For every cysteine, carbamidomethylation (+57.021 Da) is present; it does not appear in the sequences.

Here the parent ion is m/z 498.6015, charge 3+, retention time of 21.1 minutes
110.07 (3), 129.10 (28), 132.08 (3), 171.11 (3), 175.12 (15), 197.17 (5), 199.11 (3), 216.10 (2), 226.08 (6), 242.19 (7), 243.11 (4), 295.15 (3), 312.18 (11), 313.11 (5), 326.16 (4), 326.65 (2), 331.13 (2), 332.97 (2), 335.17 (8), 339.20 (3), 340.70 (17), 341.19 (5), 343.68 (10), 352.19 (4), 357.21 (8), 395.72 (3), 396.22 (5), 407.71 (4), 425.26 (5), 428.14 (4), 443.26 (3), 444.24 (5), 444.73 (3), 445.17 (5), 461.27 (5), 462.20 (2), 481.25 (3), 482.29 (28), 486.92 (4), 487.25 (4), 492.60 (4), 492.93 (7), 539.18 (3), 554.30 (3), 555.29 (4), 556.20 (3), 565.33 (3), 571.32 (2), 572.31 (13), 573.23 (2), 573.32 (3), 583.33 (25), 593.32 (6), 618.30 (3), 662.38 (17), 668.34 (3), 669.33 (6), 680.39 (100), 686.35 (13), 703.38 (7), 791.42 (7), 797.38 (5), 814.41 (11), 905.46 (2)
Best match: KIN(+0.98)SQNQPTGIHR (0.55); else KINSQ(+0.98)NQPTGIHR (0.35); else KINSQN(+0.98)QPTGIHR (0.10)
Too few site-determining ions to place the modification firmly.
Protein's organism: Homo sapiens
Ion assignments, assuming the first:
110.07 3 Imm-H
129.10 28 ?
132.08 3 ?
171.11 3 int(GI)
175.12 15 y1
197.17 5 ?
199.11 3 int(PT)
216.10 2 int(SQ)
226.08 6 ?
242.19 7 b2
243.11 4 int(QN)
295.15 3 y2-NH3
312.18 11 y2
313.11 5 int(N(+0.98)SQ-H2O)
326.16 4 ?
326.65 2 ?
331.13 2 int(N(+0.98)SQ)
332.97 2 ?
335.17 8 b6-NH3^2
339.20 3 b3-H2O
340.70 17 y6^2
341.19 5 ?
343.68 10 b6^2
352.19 4 ?
357.21 8 b3
395.72 3 y7-H2O^2
396.22 5 y7-NH3^2
407.71 4 b7^2
425.26 5 y3
428.14 4 ?
443.26 3 ?
444.24 5 ?
444.73 3 ?
445.17 5 int(N(+0.98)SQN)
461.27 5 ?
462.20 2 ?
481.25 3 ?
482.29 28 y4
486.92 4 ?
487.25 4 ?
492.60 4 precursor-H2O^3
492.93 7 precursor-NH3^3
539.18 3 ?
554.30 3 b5-H2O
555.29 4 ?
556.20 3 ?
565.33 3 y5-H2O
571.32 2 ?
572.31 13 b5
573.23 2 ?
573.32 3 ?
583.33 25 y5
593.32 6 ?
618.30 3 y11-NH3^2
662.38 17 y6-H2O
668.34 3 b6-H2O
669.33 6 b6-NH3
680.39 100 y6
686.35 13 b6
703.38 7 ?
791.42 7 y7-NH3
797.38 5 b7-NH3
814.41 11 b7
905.46 2 y8-NH3

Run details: In terms of species, the sample is from Homo sapiens. Proteins were proteolysed with trypsin. These are HCD spectra.